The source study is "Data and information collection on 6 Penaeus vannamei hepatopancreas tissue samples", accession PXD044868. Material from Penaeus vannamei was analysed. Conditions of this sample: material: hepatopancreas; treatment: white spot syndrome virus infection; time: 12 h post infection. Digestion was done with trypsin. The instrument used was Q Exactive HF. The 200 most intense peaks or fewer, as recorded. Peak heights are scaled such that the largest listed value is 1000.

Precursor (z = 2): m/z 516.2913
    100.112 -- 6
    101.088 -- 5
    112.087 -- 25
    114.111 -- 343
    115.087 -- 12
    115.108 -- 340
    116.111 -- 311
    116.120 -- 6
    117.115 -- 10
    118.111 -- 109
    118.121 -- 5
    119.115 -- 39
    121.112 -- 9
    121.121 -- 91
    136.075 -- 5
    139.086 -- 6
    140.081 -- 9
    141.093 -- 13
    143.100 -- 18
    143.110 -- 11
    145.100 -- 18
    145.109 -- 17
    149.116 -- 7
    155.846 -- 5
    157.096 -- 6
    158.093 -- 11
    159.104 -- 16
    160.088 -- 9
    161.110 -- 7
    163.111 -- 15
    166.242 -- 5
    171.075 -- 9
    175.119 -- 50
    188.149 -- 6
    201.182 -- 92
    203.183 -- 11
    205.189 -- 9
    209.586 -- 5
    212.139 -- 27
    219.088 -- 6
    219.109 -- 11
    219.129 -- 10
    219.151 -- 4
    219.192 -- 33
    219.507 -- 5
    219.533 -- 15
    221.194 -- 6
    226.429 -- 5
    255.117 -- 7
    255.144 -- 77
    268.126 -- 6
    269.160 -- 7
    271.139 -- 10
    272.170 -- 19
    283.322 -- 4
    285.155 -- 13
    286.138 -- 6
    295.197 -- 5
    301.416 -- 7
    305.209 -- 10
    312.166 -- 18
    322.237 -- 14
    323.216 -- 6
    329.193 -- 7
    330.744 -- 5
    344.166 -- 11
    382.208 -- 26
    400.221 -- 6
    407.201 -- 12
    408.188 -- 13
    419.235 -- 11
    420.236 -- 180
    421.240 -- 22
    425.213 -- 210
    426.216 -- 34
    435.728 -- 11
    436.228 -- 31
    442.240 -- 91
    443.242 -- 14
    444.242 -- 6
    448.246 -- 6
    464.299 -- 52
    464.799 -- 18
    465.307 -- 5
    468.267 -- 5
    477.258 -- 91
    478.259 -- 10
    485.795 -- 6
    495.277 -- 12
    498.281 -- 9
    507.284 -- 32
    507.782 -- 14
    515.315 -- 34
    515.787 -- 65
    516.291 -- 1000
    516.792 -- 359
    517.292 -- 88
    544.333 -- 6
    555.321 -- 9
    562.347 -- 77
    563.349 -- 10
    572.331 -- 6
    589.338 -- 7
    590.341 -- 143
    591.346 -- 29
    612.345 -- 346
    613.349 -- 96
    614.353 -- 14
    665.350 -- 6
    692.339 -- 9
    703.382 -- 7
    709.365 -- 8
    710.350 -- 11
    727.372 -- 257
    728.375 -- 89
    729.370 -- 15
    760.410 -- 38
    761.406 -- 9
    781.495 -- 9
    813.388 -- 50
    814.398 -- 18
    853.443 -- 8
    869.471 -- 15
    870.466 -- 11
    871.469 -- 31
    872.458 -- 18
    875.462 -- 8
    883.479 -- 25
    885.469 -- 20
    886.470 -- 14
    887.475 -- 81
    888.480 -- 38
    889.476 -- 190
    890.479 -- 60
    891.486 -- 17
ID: [+304.2054]-DGLP[+15.9949]GPR
ID confidence: 0.90
Mods: an iTRAQ 8-plex tag on the N-terminus and oxidation on P4
Molecular formula: C37[13C]7H74N13[15N]O14
Precursor mass error: -3.3 ppm
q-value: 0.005
Protein match: Collagen alpha-1(V) chain (C7M84_020993, A0A423SAL8)
Protein positions: 932-938
Organism: Penaeus vannamei
Identified fragments:
* 175.119 = y1
* 272.170 = y2
* 329.193 = y3
* 442.240 = y4
* 555.321 = y5
* 612.345 = y6
* 420.236 = b1
* 477.258 = b2
* 590.341 = b3
* 703.382 = b4
* 760.410 = b5
* 158.093 = y1-NH3
* 255.144 = y2-NH3
* 312.166 = y3-NH3
* 425.213 = y4-NH3
* 572.331 = b3-H2O
* 562.347 = a3
* 507.284 = precursor-H2O^2
* 516.291 = precursor^2
* 171.075 = internal P[+15.9949]G
* 268.126 = internal P[+15.9949]GP
* 112.087 = imm(R-NH3)
* 305.209 = tag ion
* 114.111 = tag reporter
* 115.108 = tag reporter
* 116.111 = tag reporter
* 116.120 = tag reporter
* 117.115 = tag reporter
* 118.111 = tag reporter
* 118.121 = tag reporter
* 119.115 = tag reporter
* 121.112 = tag reporter
* 121.121 = tag reporter
* 421.240 = b1 iso1
* 426.216 = y4-NH3 iso1
* 443.242 = y4 iso1
* 444.242 = y4 iso2
* 478.259 = b2 iso1
* 507.782 = precursor-H2O^2 iso1
* 516.792 = precursor^2 iso1
* 517.292 = precursor^2 iso2
* 563.349 = a3 iso1
* 591.346 = b3 iso1
* 613.349 = y6 iso1
* 614.353 = y6 iso2
* 761.406 = b5 iso1